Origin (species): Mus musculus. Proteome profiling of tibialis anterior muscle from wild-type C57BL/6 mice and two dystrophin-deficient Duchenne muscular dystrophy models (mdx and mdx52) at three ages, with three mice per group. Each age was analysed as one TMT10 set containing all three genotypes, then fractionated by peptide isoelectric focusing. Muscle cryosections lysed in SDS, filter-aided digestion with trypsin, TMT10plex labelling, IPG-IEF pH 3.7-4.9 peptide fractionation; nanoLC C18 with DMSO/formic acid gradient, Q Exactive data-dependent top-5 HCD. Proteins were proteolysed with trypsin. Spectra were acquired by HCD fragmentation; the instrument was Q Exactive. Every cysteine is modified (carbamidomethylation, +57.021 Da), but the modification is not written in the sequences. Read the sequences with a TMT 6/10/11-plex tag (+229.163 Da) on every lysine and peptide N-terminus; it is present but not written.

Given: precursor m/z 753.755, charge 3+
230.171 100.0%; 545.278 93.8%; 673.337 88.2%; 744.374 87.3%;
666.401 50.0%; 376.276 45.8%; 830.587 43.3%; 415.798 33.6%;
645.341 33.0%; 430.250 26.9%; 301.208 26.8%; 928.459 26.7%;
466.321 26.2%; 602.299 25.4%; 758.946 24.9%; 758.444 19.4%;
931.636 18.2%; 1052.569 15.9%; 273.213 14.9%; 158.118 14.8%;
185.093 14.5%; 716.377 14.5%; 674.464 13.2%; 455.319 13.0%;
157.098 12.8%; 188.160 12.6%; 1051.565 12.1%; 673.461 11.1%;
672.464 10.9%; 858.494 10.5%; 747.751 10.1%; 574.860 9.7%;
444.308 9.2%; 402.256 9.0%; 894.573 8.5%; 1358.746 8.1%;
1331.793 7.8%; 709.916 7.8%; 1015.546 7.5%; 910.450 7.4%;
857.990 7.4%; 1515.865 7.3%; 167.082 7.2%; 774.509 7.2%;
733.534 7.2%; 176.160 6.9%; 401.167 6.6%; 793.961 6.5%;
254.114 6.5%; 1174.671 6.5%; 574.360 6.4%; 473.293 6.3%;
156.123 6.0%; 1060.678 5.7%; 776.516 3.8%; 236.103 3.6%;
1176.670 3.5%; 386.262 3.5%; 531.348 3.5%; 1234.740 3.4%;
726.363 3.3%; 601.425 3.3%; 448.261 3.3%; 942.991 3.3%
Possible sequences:
#1 AEDGAAPSPSSETPKK: high, 99%
PTMs: only the fixed ones | Intensity explained: 82% | Bonds covered: 15 of 15 | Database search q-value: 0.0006 | Protein: Myristoylated alanine-rich C-kinase substrate (Marcks, P26645) | Protein's organism: Mus musculus | Observed mass: 2258.243 Da | Order not shown by the fragments: none
Ion assignments: {"230.171": "tag ion", "545.278": "b3", "673.337": "b5", "744.374": "b6", "666.401": "y8++", "376.276": "y1", "830.587": "y3", "415.798": "y3++", "645.341": "a5", "430.250": "b2", "301.208": "b1", "928.459": "b8", "466.321": "y4++", "602.299": "b4", "758.946": "y10++ isotope", "758.444": "y10++", "931.636": "y4", "273.213": "a1", "185.093": "int. PS", "716.377": "a6", "455.319": "int. PK", "157.098": "int. PS-CO", "858.494": "y13++ isotope", "747.751": "precursor-H2O+++", "402.256": "a2", "1331.793": "y8", "709.916": "y9++", "910.450": "b8-H2O", "857.990": "y13++", "167.082": "int. PS-H2O", "733.534": "y2", "401.167": "int. PSSE", "793.961": "y11++", "574.360": "y6++", "1060.678": "y5", "1234.740": "y7", "726.363": "b6-H2O"}